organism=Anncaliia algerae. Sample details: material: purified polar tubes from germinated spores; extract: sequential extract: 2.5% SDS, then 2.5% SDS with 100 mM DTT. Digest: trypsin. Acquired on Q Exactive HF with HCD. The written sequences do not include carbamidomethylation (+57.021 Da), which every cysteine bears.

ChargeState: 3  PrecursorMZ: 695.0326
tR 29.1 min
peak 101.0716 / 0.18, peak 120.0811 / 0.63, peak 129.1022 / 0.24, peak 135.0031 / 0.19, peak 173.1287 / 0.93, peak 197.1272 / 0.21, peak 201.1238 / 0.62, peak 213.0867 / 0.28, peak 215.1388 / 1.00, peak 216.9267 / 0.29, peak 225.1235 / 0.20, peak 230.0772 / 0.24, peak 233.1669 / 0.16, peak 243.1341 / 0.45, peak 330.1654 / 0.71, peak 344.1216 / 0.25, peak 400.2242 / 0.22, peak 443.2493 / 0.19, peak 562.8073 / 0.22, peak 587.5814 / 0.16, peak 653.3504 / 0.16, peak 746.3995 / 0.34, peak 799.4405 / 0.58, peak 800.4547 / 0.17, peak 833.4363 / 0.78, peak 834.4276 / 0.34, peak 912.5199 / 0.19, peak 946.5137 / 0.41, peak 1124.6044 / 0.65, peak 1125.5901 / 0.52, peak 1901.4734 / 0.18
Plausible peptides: {"EILFDNNIPDIPQANNKK": "low, 60%"}
Measured neutral mass: 2082.076 Da
Assigned peaks: 101.0716: immonium Q; 120.0811: immonium F; 129.1022: y1-H2O; 215.1388: a2; 225.1235: b2-H2O; 243.1341: b2; 344.1216: internal DNN; 400.2242: y7^2+; 562.8073: y10^2+; 799.4405: y7; 912.5199: y8; 1124.6044: y10